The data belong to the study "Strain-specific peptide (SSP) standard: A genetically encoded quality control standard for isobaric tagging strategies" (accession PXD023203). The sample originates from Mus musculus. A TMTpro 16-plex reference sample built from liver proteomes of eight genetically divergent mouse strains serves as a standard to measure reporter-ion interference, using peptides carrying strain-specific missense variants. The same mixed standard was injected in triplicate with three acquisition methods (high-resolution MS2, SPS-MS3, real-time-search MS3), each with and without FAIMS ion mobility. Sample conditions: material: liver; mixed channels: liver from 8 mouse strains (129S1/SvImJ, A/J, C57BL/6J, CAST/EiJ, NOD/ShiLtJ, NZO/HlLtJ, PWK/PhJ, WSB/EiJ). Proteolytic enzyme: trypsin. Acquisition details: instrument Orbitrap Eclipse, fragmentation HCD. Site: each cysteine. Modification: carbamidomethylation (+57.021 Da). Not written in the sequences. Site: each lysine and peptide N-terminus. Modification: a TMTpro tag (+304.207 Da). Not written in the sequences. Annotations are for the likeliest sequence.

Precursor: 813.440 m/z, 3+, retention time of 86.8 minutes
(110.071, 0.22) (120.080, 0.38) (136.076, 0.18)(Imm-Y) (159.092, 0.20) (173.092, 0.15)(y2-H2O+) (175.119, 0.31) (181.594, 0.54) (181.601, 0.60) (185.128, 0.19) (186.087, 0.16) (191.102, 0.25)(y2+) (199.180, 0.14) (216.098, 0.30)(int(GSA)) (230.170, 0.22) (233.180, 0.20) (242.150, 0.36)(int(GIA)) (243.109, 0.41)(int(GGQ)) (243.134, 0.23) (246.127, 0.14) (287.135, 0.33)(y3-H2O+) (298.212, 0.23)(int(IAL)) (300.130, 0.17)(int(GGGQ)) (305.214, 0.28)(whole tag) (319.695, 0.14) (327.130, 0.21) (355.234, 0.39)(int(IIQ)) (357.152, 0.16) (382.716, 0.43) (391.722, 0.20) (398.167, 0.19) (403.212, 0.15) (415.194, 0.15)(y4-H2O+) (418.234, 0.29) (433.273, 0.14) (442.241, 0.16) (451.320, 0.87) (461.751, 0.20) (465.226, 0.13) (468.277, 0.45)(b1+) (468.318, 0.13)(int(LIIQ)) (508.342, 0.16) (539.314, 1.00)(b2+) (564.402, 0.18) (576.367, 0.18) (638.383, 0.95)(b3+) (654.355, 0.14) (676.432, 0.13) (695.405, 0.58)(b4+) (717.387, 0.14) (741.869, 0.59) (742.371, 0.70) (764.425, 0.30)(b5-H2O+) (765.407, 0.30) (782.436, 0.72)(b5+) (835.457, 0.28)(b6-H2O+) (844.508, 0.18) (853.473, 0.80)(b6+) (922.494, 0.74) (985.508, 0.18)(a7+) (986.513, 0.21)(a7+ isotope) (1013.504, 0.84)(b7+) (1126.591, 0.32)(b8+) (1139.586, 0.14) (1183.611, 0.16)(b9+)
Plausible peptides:
  YAVGSACIGGGQGIALIIQNTA | 90%
PTMs: only the fixed ones
Calculated mass: 2437.2960 Da
Backbone bonds with an ion: 10 of 21
Protein's organism: Mus musculus